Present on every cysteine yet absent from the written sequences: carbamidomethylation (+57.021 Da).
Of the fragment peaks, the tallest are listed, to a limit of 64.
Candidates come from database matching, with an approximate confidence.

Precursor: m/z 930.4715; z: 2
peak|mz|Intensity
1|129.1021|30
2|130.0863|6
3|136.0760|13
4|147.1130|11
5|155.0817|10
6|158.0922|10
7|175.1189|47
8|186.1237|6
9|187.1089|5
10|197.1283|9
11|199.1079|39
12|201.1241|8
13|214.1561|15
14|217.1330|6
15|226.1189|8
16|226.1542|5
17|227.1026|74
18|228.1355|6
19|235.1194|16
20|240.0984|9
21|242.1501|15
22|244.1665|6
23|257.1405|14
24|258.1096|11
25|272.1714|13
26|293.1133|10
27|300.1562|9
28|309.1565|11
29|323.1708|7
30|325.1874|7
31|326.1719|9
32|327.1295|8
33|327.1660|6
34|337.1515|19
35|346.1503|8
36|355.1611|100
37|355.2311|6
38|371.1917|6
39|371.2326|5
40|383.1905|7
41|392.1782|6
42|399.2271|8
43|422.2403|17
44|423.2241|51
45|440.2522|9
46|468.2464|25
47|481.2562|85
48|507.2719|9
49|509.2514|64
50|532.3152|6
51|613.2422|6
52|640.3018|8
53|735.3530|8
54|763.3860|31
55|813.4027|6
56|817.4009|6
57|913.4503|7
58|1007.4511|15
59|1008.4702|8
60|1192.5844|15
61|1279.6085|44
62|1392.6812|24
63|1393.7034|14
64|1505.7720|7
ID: PEQLISGKEDAANNFAR - near certain
Precursor error: +6.0 ppm | Intensity explained: 51% | Backbone bonds with an ion: 9 of 16 | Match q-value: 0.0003 | Specificity: one end was not made by the enzyme
Assignments:
m/z 158.0922: y1-NH3+
m/z 175.1189: y1+
m/z 186.1237: int. GK
m/z 199.1079: a2+
m/z 201.1241: int. IS
m/z 214.1561: int. QL-CO
m/z 227.1026: b2+
m/z 240.0984: int. EQ-H2O
m/z 242.1501: int. QL
m/z 258.1096: int. EQ
m/z 327.1660: a3+
m/z 337.1515: b3-H2O+
m/z 355.1611: b3+
m/z 355.2311: int. QLI
m/z 371.1917: int. EQL
m/z 440.2522: a4+
m/z 468.2464: b4+
m/z 507.2719: y4+
m/z 640.3018: y12++
m/z 763.3860: y7+
m/z 1007.4511: y9+
m/z 1192.5844: y11+
m/z 1279.6085: y12+
m/z 1392.6812: y13+
m/z 1505.7720: y14+

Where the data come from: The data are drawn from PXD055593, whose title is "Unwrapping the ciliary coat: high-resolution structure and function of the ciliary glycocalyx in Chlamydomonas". The sample was obtained from Chlamydomonas reinhardtii. enzyme=trypsin. How were the spectra acquired? On Q Exactive HF, using HCD.